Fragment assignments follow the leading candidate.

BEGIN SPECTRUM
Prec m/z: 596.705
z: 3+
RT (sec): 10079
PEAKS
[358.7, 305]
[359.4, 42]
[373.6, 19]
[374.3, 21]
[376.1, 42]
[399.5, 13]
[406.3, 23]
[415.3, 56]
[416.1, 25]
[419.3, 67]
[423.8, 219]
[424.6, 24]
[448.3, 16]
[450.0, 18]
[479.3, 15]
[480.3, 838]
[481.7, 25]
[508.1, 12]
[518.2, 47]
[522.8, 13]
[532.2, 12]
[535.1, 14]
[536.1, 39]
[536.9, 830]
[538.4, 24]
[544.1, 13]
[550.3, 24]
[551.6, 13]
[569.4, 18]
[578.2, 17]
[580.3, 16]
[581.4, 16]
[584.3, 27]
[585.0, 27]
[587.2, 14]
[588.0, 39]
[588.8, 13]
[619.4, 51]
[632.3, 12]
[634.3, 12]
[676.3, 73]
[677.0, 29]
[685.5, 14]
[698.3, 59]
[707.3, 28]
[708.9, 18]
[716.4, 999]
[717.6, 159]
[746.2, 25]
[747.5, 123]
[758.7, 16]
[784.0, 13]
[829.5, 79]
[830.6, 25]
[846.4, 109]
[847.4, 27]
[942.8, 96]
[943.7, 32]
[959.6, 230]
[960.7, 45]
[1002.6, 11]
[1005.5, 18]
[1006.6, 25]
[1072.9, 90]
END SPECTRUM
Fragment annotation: 419.3 -> y3 +FPR, 619.4 -> y5 +TV, 716.4 -> y6 +P, 358.7 -> y6++, 415.3 -> y7++ +L, 942.8 -> y8 +L, 584.3 -> b3 +[TMT6plex]-ILQ, 747.5 -> b4 +Y, 846.4 -> b5 +V, 423.8 -> b5++, 959.6 -> b6 +L, 480.3 -> b6++, 1072.9 -> b7 +L, 536.9 -> b7++, 717.6 -> y6 isotope, 847.4 -> b5 isotope, 943.7 -> y8 isotope, 960.7 -> b6 isotope
Putative peptide: [TMT6plex]-ILQYVLLPTVFPR
Confidence: 99%
Mods: a TMT 6/10/11-plex tag on the N-terminus | Molecular formula: C85[13C]4H143N18[15N]O19 | Monoisotopic mass: 1787.0912 Da | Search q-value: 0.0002 | Measured neutral mass: 1787.093 Da | Order not fixed by the main ion series: I1-Q3, T9-V10, F11-R13

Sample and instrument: Species: Paratrimastix pyriformis. The peptides result from digestion with trypsin. The mass spectrometer used was Orbitrap Fusion, with CID as the fragmentation method. Fragments were measured at unit resolution, so match them within 0.5 m/z.